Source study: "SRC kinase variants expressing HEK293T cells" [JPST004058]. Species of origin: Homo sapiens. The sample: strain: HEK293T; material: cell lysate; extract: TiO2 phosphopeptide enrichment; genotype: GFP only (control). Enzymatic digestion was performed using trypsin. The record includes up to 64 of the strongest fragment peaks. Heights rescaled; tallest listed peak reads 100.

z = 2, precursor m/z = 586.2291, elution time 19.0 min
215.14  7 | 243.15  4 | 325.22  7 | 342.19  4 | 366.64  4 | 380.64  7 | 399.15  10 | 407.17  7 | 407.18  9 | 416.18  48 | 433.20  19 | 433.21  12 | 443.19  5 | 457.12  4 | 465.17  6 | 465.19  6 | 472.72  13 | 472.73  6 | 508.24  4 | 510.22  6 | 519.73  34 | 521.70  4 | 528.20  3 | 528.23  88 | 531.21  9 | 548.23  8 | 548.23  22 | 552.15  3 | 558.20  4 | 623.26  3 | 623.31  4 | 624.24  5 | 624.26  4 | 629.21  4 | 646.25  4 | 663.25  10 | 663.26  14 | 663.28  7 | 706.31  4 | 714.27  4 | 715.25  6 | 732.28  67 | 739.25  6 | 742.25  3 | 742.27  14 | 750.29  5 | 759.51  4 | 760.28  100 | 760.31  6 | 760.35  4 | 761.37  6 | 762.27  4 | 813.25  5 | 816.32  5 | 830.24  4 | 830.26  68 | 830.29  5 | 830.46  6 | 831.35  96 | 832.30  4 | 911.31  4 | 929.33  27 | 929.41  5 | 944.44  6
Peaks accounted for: 215.14 a2 | 366.64 y6-H3PO4^2 | 416.18 y3-NH3 | 433.20 y3 | 465.17 y7^2 | 472.72 y8-H3PO4^2 | 521.70 y8^2 | 531.21 y4-NH3 | 548.23 y4 | 624.24 b5 | 663.26 y5 | 732.28 y6-H3PO4 | 739.25 b6 | 830.26 y6 | 831.35 y7-H3PO4 | 911.31 y7-H2O | 929.33 y7 | 944.44 y8-H3PO4
Peptide call: ELVS[Phospho]DDEER (confidence 99%)
Molecular formula: C43H71N12O24P | Share of listed intensity explained: 48% | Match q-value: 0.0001 | Protein: Breast cancer type 1 susceptibility protein (BRCA1, P38398) | Position in protein: 1339-1347 | Protein's organism: Homo sapiens | Order not fixed by the main ion series: E7-R9